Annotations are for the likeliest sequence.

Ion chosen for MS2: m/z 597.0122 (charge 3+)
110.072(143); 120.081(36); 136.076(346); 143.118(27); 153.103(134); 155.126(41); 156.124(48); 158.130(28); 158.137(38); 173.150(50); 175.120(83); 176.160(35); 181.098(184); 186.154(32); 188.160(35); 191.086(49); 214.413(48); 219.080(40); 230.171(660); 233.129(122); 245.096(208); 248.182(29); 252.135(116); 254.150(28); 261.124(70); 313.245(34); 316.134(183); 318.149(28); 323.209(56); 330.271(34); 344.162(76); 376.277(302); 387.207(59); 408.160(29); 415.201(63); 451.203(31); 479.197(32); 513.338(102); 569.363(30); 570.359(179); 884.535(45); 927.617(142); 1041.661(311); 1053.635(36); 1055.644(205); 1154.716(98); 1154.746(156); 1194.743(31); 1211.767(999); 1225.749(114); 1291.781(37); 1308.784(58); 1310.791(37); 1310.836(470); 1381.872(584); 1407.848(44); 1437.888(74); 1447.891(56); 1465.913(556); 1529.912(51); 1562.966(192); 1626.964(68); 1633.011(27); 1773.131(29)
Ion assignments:
Imm-H 110.072
Imm-Y 136.076
internal-M(ox)A-CO 191.086
internal-M(ox)A 219.080
tag ion 230.171
a2 233.129
internal-PM(ox) 245.096
b2 261.124
internal-PM(ox)A 316.134
internal-M(ox)AV 318.149
b3-CH4SO 344.162
y1 376.277
b3 408.160
b4-CH4SO 415.201
a4 451.203
b4 479.197
y2 513.338
y6-NH3++ 569.363
y3 570.359
y4 927.617
y5 1041.661
y6 1154.746
y7-NH3 1194.743
y7 1211.767
y8 1310.836
y9 1381.872
Putative peptide: YPM(ox)AVGLNK(tmt)GHK(tmt)
Estimated probability: 99%
Mods: oxidation on M3, a TMT 6/10/11-plex tag on K9 and a TMT 6/10/11-plex tag on K12; Monoisotopic mass: 1788.0122 Da; Mass error: +1.4 ppm; Matched intensity: 65%; Backbone bonds with an ion: 10 of 11; Species: Homo sapiens; Stretches of unproven order: Y1-P2

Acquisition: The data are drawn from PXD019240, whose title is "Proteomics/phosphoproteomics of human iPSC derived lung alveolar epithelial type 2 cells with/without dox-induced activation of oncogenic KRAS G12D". The biological source of the sample is Homo sapiens. Experimental condition: strain: iPSC line with NKX2-1 GFP and SFTPC tdTomato reporters; material: iPSC-derived alveolar epithelial type 2 cells; genotype: doxycycline-inducible KRAS G12D in AAVS1; extract: whole proteome; tmt mix: doxycycline vs vehicle. Enzyme: trypsin. Instrument: Q Exactive HF-X. Multiply charged fragments may be listed at their singly charged m/z, since the data were charge-deconvoluted.